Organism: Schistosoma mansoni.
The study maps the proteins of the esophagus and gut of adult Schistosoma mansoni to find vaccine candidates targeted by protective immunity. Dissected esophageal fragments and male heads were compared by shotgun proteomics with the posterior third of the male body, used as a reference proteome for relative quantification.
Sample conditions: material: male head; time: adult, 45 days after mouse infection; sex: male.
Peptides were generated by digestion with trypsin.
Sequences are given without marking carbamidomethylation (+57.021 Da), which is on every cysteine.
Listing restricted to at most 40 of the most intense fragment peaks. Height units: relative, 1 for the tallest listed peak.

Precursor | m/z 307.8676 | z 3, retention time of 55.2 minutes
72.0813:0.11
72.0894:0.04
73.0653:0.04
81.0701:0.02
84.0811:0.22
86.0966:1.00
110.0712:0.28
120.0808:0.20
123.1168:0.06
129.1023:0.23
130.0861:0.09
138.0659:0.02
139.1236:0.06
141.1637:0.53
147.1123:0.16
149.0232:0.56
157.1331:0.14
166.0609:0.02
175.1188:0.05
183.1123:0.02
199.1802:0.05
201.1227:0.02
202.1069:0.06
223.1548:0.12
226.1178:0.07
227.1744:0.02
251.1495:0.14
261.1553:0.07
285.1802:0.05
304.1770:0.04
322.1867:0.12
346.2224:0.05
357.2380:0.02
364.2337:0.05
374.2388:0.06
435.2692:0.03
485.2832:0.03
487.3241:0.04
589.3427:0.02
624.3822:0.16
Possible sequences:
1. LALHILNK: very high
Chemical formula: C43H76N12O10 | Calculated monoisotopic mass: 920.5807 Da | Precursor error: +0.3 ppm | Intensity explained: 59%
Fragment ions:
immonium L/I 86.0966
immonium H 110.0712
y1-H2O 129.1023
immonium K-NH3 84.0811
y5 624.3822
y1 147.1123
int. LH 251.1495
a2 157.1331
int. ALH 322.1867
int. LH-CO 223.1548
y1-NH3 130.0861
y2 261.1553
y3 374.2388
int. LHI 364.2337
int. IL-CO 199.1802
y4 487.3241
b4 435.2692
int. IL 227.1744